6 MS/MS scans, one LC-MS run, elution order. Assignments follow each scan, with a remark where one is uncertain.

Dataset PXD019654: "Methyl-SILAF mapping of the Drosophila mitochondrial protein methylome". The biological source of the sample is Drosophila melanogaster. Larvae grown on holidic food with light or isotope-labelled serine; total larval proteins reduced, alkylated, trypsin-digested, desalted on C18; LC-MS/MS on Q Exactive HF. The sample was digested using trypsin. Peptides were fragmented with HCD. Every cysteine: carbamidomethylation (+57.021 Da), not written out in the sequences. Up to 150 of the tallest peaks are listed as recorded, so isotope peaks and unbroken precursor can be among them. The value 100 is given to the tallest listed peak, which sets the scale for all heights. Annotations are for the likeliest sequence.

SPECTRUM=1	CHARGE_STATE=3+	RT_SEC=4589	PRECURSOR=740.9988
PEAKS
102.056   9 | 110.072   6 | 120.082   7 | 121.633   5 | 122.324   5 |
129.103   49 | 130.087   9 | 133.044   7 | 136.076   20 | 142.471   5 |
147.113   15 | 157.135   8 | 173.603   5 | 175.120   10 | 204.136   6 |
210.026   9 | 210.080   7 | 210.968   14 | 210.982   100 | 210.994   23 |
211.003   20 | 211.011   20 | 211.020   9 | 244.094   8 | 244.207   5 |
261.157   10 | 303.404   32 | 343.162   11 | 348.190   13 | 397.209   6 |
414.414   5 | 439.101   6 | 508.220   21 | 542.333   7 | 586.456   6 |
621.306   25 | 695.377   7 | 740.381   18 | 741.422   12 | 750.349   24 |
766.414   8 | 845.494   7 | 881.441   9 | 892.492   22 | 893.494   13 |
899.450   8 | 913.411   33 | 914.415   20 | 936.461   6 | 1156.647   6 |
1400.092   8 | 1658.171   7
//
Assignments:
- y1 +K, 147.113
- y2 +G, 204.136
- y3 +G, 261.157
- y4 +S, 348.190
- y5 +C, 508.220
- y6 +I, 621.306
- y7 +E, 750.349
- y8 +Y, 913.411
- b9, 899.450
- y1-18, 129.103
- y1-17, 130.087
- b7-18, 695.377
- b8-18, 766.414
- b9-18, 881.441
- a1, 102.056
- int(PLAD), 397.209
- imm(C(cam)), 133.044
- imm(Y), 136.076
- y8 isotope, 914.415
Hits:
#1 EGSTKPLADCTM[Oxidation]YEICSGGK selected as M+1 (prob. 0.90)

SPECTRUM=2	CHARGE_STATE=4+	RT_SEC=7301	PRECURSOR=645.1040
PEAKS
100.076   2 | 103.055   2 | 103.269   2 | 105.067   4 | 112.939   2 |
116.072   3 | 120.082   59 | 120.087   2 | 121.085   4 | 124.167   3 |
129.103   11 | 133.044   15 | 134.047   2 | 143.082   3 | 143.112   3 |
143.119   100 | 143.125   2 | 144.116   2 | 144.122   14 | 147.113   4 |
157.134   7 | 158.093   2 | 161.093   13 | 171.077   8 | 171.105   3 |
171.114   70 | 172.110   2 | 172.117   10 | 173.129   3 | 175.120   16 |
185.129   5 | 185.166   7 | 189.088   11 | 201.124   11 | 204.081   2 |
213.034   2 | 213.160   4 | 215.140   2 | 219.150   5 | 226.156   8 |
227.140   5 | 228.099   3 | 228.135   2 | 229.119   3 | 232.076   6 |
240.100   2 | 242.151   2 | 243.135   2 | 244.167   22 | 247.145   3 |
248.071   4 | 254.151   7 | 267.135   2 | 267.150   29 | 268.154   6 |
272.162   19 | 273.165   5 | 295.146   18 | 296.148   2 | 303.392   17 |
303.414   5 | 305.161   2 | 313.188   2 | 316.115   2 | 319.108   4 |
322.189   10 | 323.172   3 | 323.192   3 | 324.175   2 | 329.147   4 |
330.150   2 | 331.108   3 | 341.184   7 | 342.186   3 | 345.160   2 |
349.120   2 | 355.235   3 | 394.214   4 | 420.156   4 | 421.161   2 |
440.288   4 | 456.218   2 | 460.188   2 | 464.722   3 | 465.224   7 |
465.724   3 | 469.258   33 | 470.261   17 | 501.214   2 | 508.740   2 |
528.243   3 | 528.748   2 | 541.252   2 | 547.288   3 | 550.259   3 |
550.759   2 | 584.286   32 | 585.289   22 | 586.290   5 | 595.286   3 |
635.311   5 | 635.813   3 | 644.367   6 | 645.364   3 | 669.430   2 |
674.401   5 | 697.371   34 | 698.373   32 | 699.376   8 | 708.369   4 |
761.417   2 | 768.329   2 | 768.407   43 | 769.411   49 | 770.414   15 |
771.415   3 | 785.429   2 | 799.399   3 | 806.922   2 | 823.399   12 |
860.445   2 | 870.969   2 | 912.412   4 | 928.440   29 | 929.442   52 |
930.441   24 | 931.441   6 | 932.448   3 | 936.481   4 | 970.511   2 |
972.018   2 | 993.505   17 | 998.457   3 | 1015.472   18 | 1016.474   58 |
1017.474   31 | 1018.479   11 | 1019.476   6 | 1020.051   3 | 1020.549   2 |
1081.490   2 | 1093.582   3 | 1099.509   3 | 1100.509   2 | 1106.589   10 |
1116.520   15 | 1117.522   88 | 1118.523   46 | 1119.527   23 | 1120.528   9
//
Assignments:
- y1 +K, 147.113
- y2 +P, 244.167
- y4 +PV, 440.288
- y6 +TK, 669.430
- y10(2+), 547.288
- y14(2+), 806.922
- y15(2+) +K, 870.969
- y20(3+), 761.417
- b2 +FF, 295.146
- b3 +V, 394.214
- y1-18, 129.103
- y2-18, 226.156
- y2-17, 227.140
- a2, 267.150
- imm(F), 120.082
- imm(F) isotope, 121.085
- a2 isotope, 268.154
- b2 isotope, 296.148
Hits:
#1 FFVLESLKDLYKGDDHTKPVPK selected as M+1 (prob. 0.90)

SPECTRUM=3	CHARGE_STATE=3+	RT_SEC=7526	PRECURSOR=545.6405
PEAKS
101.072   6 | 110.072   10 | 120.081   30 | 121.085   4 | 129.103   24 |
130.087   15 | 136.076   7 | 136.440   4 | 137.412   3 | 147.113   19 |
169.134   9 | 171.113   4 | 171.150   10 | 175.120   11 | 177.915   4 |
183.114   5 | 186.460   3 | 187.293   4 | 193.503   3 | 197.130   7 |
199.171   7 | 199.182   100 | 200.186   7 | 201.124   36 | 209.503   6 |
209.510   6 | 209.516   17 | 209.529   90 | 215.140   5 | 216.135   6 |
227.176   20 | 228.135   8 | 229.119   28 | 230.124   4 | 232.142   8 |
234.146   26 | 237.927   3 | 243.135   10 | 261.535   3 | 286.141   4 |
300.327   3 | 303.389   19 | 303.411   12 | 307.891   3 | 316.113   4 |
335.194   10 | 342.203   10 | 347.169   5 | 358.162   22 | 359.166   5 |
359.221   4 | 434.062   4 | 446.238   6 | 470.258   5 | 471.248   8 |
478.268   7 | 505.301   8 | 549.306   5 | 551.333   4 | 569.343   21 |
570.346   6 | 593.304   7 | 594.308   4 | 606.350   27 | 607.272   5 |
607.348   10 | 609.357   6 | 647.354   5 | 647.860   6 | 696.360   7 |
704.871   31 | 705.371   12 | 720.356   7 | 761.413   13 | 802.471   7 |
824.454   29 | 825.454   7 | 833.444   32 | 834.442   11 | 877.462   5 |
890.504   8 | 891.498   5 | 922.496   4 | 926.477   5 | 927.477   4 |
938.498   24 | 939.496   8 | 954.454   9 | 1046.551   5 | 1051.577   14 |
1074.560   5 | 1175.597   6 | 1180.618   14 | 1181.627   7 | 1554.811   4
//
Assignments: -
Hits: unknown

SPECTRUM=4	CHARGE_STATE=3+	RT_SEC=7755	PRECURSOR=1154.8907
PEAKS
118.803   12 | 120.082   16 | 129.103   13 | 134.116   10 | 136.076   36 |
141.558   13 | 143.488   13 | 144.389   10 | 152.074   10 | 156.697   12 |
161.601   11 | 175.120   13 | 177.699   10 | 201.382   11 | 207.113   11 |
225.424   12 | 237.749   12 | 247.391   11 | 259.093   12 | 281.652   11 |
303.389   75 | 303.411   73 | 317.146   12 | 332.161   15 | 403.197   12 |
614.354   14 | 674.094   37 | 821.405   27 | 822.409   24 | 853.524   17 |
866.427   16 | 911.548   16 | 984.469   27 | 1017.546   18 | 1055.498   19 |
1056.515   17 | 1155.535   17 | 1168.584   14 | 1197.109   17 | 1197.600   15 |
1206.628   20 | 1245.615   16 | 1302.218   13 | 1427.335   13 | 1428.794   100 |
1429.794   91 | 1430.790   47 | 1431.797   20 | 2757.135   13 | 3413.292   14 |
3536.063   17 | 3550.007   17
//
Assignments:
- y1 +R, 175.120
- y8, 984.469
- y9 +A, 1055.498
- y10 +L, 1168.584
- b7, 821.405
- imm(F), 120.082
- imm(Y), 136.076
- b7 isotope, 822.409
Hits:
#1 TSDFEKLPDKPGDEELDM[Oxidation]LDLAYELTDTSR selected as M+3 (prob. 0.55)
#2 other (prob. 0.45)

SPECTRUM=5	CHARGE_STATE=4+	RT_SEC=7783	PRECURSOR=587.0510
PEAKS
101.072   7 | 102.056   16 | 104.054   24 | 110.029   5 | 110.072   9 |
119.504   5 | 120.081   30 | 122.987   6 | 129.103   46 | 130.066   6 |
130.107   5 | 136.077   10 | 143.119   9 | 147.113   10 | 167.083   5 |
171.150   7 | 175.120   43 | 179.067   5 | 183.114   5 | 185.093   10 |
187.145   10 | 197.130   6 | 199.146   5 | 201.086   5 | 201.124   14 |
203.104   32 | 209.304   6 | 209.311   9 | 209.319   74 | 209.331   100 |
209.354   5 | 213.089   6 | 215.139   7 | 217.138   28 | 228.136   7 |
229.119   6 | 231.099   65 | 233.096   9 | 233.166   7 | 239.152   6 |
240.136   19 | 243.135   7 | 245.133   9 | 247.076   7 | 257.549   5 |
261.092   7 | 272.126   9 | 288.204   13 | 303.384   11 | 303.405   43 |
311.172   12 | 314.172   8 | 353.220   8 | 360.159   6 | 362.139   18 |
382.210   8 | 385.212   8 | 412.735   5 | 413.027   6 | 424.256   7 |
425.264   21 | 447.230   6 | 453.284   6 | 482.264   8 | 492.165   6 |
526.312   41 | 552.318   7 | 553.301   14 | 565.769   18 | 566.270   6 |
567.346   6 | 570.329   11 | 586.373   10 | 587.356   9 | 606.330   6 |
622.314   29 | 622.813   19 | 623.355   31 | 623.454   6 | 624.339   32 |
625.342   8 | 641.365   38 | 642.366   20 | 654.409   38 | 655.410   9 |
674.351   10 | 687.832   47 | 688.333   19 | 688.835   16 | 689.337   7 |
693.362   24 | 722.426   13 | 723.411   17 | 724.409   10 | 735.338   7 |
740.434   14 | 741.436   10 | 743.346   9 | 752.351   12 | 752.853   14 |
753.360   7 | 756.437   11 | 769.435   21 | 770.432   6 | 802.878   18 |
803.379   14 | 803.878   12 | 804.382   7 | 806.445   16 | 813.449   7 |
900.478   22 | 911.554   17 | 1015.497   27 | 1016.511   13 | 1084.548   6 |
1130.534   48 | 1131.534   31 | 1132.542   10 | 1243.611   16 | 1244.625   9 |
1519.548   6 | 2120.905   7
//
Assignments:
- y1 +R, 175.120
- y2 +L, 288.204
- y3 +H, 425.264
- y4 +T, 526.312
- y5 +K, 654.409
- y6 +D, 769.435
- y7 +M, 900.478
- y8 +D, 1015.497
- y9 +D, 1130.534
- y9(2+), 565.769
- y10 +I, 1243.611
- y10(2+), 622.314
- y11(2+) +M, 687.832
- y12(2+) +E, 752.351
- y13(2+) +T, 802.878
- b5, 570.329
- b6 +A, 641.365
- b7 +V, 740.434
- y12-18(2+), 743.346
- b2-18, 239.152
- b2-17, 240.136
- b2-18(2+), 120.081
- b3-17, 353.220
- b4-17, 482.264
- b5-18, 552.318
- b5-17, 553.301
- b6-18, 623.355
- b6-17, 624.339
- b7-18, 722.426
- b7-17, 723.411
- b8-17(2+), 412.735
- b10-17, 1084.548
- a1, 101.072
- int(VT-18), 183.114
- int(EA), 201.086
- int(VT), 201.124
- int(TE-28), 203.104
- int(TE-18), 213.089
- int(IE-28), 215.139
- int(MI-28), 217.138
- int(ID), 229.119
- int(TE), 231.099
- int(EM-28), 233.096
- int(IE), 243.135
- int(MI), 245.133
- int(DM), 247.076
- int(EM), 261.092
- int(EAA), 272.126
- int(IEA), 314.172
- int(MID), 360.159
- int(TEM), 362.139
- int(IEAA), 385.212
- imm(E), 102.056
- imm(M), 104.054
- imm(H), 110.072
- y9(2+) isotope, 566.270
- y10(2+) isotope, 622.813
- b6-17 isotope, 625.342
- b6 isotope, 642.366
- y5 isotope, 655.410
- y11(2+) isotope, 688.333
- y11(2+) 2nd isotope, 688.835
- y11(2+) 3rd isotope, 689.337
- b7-17 isotope, 724.409
- b7 isotope, 741.436
- y12(2+) isotope, 752.853
- y12(2+) 2nd isotope, 753.360
- y6 isotope, 770.432
- y13(2+) isotope, 803.379
- y13(2+) 2nd isotope, 803.878
- y13(2+) 3rd isotope, 804.382
- y9 isotope, 1131.534
- y9 2nd isotope, 1132.542
- y10 isotope, 1244.625
Hits:
#1 QKIEAAVTEMIDDMDKTHLR selected as M+1 (prob. 0.99)

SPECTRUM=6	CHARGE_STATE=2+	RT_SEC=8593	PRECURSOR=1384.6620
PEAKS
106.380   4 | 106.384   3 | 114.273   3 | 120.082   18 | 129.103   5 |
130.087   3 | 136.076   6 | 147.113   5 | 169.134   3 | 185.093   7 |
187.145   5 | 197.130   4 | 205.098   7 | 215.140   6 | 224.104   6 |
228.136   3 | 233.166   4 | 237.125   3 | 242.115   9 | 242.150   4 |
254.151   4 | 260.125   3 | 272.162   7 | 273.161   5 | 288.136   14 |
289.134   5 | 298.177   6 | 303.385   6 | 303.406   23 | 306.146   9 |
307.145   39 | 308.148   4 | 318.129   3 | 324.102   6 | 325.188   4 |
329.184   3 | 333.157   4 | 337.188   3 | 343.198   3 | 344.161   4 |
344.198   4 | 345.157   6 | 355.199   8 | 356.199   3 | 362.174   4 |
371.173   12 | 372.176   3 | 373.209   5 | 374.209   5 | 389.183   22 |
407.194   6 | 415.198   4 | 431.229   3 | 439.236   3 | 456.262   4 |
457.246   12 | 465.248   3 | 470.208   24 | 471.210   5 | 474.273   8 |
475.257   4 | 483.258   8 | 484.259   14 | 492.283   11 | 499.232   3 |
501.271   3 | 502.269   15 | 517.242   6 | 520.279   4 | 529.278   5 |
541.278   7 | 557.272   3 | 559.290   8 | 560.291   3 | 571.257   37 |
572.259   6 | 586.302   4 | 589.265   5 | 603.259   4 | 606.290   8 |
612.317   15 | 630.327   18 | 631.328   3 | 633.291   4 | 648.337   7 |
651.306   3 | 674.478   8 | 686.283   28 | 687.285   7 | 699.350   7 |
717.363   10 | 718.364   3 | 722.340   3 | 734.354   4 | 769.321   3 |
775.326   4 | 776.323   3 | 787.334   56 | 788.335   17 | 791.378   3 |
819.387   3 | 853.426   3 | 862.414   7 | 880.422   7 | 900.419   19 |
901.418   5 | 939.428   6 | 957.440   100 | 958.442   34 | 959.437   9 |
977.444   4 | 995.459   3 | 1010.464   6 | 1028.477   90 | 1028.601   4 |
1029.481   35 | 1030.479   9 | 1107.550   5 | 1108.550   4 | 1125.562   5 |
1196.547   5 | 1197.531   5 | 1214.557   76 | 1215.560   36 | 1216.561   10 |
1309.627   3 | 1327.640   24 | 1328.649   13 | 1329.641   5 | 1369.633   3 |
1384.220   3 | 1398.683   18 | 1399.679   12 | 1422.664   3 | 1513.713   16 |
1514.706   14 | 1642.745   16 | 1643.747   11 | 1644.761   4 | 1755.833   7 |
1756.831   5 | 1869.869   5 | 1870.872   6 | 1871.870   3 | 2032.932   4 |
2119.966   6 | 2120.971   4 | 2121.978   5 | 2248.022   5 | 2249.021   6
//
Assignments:
- y1 +K, 147.113
- y2 +C, 307.145
- y3 +Y, 470.208
- y4 +T, 571.257
- y5 +D, 686.283
- y6 +T, 787.334
- y7 +L, 900.419
- y8 +G, 957.440
- y9 +A, 1028.477
- y10 +W, 1214.557
- y11 +L, 1327.640
- y12 +A, 1398.683
- y13 +D, 1513.713
- y14 +E, 1642.745
- y15 +L, 1755.833
- y16 +N, 1869.869
- y17 +Y, 2032.932
- y18 +S, 2119.966
- y20 +GA, 2248.022
- b2 +FG, 205.098
- b3 +T, 306.146
- b4 +T, 407.194
- b5 +L, 520.279
- b7 +GA, 648.337
- b11, 1125.562
- b13 +ED, 1369.633
- y1-18, 129.103
- y1-17, 130.087
- y2-18, 289.134
- y6-18, 769.321
- y8-18, 939.428
- y9-18, 1010.464
- y10-18, 1196.547
- y10-17, 1197.531
- y11-18, 1309.627
- b3-18, 288.136
- b4-18, 389.183
- b5-18, 502.269
- b6-18, 559.290
- b7-18, 630.327
- b8-18, 717.363
- b9-18, 880.422
- b10-17, 995.459
- b11-18, 1107.550
- b14-18, 1422.664
- a5, 492.283
- int(TL-28), 187.145
- int(TL-18), 197.130
- int(TL), 215.140
- int(NL), 228.136
- int(GTT-18), 242.115
- int(LGA), 242.150
- int(TLG-18), 254.151
- int(GTT), 260.125
- int(TLG), 272.162
- int(TDT), 318.129
- int(YC), 324.102
- int(LGAS), 329.184
- int(TLGA), 343.198
- int(GTTL), 373.209
- imm(F), 120.082
- imm(Y), 136.076
- y2 isotope, 308.148
- y3 isotope, 471.210
- b6-18 isotope, 560.291
- y4 isotope, 572.259
- b7-18 isotope, 631.328
- y5 isotope, 687.285
- b8-18 isotope, 718.364
- y6 isotope, 788.335
- y7 isotope, 901.418
- y8 isotope, 958.442
- y8 2nd isotope, 959.437
- y9 isotope, 1029.481
- y9 2nd isotope, 1030.479
- b11-18 isotope, 1108.550
- y10 isotope, 1215.560
- y10 2nd isotope, 1216.561
- y11 isotope, 1328.649
- y11 2nd isotope, 1329.641
- y12 isotope, 1399.679
- y13 isotope, 1514.706
- y14 isotope, 1643.747
- y14 2nd isotope, 1644.761
- y15 isotope, 1756.831
- y16 isotope, 1870.872
- y16 2nd isotope, 1871.870
- y18 isotope, 2120.971
- y18 2nd isotope, 2121.978
- y20 isotope, 2249.021
Hits:
#1 FGTTLGASYNLEDALWAGLTDTYCK selected as M+1 (prob. 0.99)